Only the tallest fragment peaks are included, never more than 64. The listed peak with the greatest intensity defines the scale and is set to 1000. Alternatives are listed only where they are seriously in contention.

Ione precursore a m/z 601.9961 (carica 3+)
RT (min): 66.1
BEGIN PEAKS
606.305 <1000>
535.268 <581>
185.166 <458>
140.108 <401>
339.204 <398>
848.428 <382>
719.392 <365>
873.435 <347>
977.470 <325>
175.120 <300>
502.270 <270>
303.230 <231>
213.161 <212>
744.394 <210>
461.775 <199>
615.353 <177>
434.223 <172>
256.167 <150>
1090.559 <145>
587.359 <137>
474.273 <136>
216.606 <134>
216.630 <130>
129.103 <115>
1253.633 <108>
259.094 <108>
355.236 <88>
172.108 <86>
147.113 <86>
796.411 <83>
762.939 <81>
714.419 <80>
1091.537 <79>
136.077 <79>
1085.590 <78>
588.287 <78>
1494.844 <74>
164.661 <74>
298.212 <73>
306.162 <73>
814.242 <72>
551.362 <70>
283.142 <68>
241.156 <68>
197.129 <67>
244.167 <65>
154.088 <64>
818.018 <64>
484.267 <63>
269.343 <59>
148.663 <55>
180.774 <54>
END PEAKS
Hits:
- VLPGK[Propionyl]YLEEIATQMR [90%]
Calculated monoisotopic mass: 1802.9601 Da
Intensity explained: 63%
Protein: ATP-dependent 6-phosphofructokinase, platelet type (PFKP, Q01813)
Location: 482-496
Species: Homo sapiens
Order taken from the database: V1-L2, P3-K5
Assigned peaks:
immonium Y: 136.077
y1+: 175.120
a2+: 185.166
b2+: 213.161
internal EE: 259.094
y2+: 306.162
internal PGK[Propionyl]: 339.204
y3+: 434.223
internal PGK[Propionyl]Y: 502.270
y4+: 535.268
b5+: 551.362
y5-H2O+: 588.287
y5+: 606.305
internal PGK[Propionyl]YL: 615.353
b6+: 714.419
y6+: 719.392
internal PGK[Propionyl]YLE: 744.394
y13++: 796.411
y7+: 848.428
y8+: 977.470
b9+: 1085.590
y9+: 1090.559
y10+: 1253.633

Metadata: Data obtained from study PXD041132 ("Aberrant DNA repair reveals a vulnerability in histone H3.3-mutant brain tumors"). The sample analysed here came from Homo sapiens. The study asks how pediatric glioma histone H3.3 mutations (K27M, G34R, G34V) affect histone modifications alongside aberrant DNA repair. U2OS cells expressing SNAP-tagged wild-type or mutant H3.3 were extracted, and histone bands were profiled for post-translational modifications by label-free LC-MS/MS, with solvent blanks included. Conditions of this sample: strain: U2OS; material: cells (histone gel bands from total extract). The protein sample was treated with trypsin for digestion. For these measurements the instrument was Q Exactive HF and fragmentation was done by HCD.